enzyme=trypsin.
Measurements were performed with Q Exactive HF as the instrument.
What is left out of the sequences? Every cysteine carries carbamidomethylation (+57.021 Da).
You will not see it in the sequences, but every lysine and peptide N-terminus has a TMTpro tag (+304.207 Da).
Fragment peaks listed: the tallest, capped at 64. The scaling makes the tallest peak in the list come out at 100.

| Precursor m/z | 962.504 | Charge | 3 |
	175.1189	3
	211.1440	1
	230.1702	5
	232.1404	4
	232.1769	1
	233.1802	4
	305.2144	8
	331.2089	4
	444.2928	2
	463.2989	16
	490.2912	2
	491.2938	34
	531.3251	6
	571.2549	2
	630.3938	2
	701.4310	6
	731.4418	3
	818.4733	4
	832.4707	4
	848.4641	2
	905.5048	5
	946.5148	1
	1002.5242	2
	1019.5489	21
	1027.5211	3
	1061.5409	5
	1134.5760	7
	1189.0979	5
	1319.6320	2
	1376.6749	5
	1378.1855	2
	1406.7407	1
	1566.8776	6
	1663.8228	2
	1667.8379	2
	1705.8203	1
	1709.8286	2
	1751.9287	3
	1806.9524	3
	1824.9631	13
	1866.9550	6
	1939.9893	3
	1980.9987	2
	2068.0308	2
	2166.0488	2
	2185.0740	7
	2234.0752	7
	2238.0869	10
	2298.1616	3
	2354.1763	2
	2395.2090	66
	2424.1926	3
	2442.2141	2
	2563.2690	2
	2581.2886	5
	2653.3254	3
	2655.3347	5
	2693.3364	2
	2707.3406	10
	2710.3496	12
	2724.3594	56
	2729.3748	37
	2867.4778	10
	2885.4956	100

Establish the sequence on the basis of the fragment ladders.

For precursor m/z 962.504 and charge 3+: neutral mass 2884.490 Da.

Series: y; read from: C-terminus; start: water plus a proton (19.018):
y1 175.1189: +156.1011 = R
y2 232.1404: +57.0215 = G
y3 331.2089: +99.0685 = V
y4 444.2928: +113.0839 = L/I
y5 531.3251: +87.0323 = S
y6 630.3938: +99.0687 = V
y7 731.4418: +101.0480 = T
y8 818.4733: +87.0315 = S
y9 905.5048: +87.0315 = S
y10 1019.5489: +114.0441 = N
y11 1134.5760: +115.0271 = D
y12 1566.8776: +432.3016 = K(+304.21)
y14 1824.9631: +258.0855 = tentatively E + E
y15 1939.9893: +115.0262 = D
y17 2185.0740: +245.0847 = a gap (could be M + N, in either order)
y18 2298.1616: +113.0876 = L/I
y19 2395.2090: +97.0474 = P
Interval from the last y ion to the full peptide (MH+): 490.29 = W with the terminal +304.21

Starting from a proton (1.007), the b series reads from the N-terminus:
b1 491.2938: +490.2865 = W with the terminal +304.21
b3 701.4310: +210.1372 = a gap (could be L/I + P, in either order)
b4 832.4707: +131.0397 = M
b5 946.5148: +114.0441 = N
b6 1061.5409: +115.0261 = D
b8 1319.6320: +258.0911 = tentatively E + E
b9 1751.9287: +432.2967 = K(+304.21)
b10 1866.9550: +115.0263 = D
b11 1980.9987: +114.0437 = N
b12 2068.0308: +87.0321 = S
b? 2442.2141: +374.1833 = a gap of unknown composition

So far the sequence reads WPLMND(258.0911 Da)KDNSSTVSLVGR, with masses in place of the unread parts. Leu and Ile weigh the same, so both are written L.

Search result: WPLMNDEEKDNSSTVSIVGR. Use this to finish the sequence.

Gap 258.0911 -> EE (258.085)
Peptide mass: 2884.489 Da (calculated).

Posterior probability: 0.99
Fragment ions:
175.1189 → y1
211.1440 → internal-PL
232.1404 → y2
305.2144 → tag ion
331.2089 → y3
444.2928 → y4
463.2989 → a1
491.2938 → b1
531.3251 → y5
571.2549 → internal-PLMND
630.3938 → y6
701.4310 → b3
731.4418 → y7
818.4733 → y8
832.4707 → b4
848.4641 → y13++
905.5048 → y9
946.5148 → b5
1002.5242 → y10-NH3
1019.5489 → y10
1027.5211 → y16++
1061.5409 → b6
1134.5760 → y11
1189.0979 → y19-H2O++
1319.6320 → b8
1566.8776 → y12
1751.9287 → b9
1806.9524 → y14-H2O
1824.9631 → y14
1866.9550 → b10
1939.9893 → y15
1980.9987 → b11
2068.0308 → b12
2185.0740 → y17
2238.0869 → b14-H2O
2298.1616 → y18
2395.2090 → y19
2424.1926 → b16-H2O
2442.2141 → b16
2885.4956 → precursor